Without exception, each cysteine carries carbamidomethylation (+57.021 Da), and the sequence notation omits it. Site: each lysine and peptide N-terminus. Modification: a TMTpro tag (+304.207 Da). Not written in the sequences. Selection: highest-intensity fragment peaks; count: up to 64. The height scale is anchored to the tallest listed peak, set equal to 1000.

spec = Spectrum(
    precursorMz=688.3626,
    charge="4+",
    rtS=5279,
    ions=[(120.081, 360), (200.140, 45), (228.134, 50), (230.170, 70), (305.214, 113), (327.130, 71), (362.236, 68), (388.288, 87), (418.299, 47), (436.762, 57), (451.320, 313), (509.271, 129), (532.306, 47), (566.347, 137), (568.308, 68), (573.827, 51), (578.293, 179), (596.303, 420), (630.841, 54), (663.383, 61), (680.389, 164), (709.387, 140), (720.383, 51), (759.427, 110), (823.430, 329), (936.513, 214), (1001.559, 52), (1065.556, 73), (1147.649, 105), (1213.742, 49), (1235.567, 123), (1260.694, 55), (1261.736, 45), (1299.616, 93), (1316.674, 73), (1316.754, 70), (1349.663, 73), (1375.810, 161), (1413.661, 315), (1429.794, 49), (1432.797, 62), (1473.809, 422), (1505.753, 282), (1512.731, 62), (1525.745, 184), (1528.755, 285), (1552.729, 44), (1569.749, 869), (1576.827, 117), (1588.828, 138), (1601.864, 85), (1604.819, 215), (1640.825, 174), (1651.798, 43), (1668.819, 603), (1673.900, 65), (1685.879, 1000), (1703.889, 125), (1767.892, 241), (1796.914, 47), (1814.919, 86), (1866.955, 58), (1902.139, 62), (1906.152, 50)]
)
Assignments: 451.320 [y1 +K] | 566.347 [y2 +D] | 680.389 [y3 +N] | 1588.828 [y12] | 1685.879 [y13 +P] | 1814.919 [y14 +E] | 362.236 [b1 +G] | 509.271 [b2 +M(ox)] | 596.303 [b3 +S] | 709.387 [b4 +L] | 823.430 [b5 +N] | 936.513 [b6 +L] | 1065.556 [b7 +E] | 1299.616 [b9 +PD(na)] | 1413.661 [b10 +N] | 1512.731 [b11 +V] | 1569.749 [b12 +G] | 1668.819 [b13 +V] | 1767.892 [b14 +V] | 1866.955 [b15 +V] | 720.383 [y4-17] | 1796.914 [y14-18] | 532.306 [b3-64] | 578.293 [b3-18] | 759.427 [b5-64] | 1001.559 [b7-64] | 1349.663 [b10-64] | 1505.753 [b12-64] | 1552.729 [b12-17] | 1604.819 [b13-64] | 1651.798 [b13-17] | 1703.889 [b14-64] | 568.308 [a3] | 1640.825 [a13] | 200.140 [int LN-28] | 228.134 [int LN] | 120.081 [F immonium] | 305.214 [intact tag]
Peptide candidates:
1. GM(ox)SLNLEPDNVGVVVFGNDK with a sodium ion in place of a proton (+21.982 Da); the site is not settled - highly likely, 90%
Neutral mass: 2749.421 Da

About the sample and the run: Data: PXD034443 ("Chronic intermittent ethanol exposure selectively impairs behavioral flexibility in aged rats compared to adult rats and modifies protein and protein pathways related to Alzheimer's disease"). The sample comes from Rattus norvegicus. Sample conditions: material: hippocampus; time: aged (70 weeks old at start); tmt mix: ethanol gavage and water gavage rats; fraction: 1. The digestion used trypsin. Acquired on Q Exactive HF.